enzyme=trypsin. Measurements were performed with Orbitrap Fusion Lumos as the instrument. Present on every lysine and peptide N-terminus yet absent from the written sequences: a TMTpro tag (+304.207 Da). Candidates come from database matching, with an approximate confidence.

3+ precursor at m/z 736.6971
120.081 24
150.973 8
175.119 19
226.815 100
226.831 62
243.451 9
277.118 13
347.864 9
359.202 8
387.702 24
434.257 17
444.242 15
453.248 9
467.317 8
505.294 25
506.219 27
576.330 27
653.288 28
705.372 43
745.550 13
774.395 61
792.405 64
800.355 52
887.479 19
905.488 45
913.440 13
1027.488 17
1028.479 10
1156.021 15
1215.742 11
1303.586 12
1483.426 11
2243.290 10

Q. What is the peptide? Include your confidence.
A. EAAESLFENLFFSEDR (0.99)

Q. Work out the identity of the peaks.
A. 120.081 is immonium F; 175.119 is y1; 277.118 is int(FE); 434.257 is b1; 505.294 is b2; 506.219 is y4; 576.330 is b3; 653.288 is y5; 705.372 is b4; 774.395 is b5-H2O; 792.405 is b5; 800.355 is y6; 887.479 is b6-H2O; 905.488 is b6; 913.440 is y7; 1027.488 is y8; 1303.586 is y10

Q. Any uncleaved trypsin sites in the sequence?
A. There are none.

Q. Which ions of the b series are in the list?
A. b1, b2, b3, b4, b5 and b6.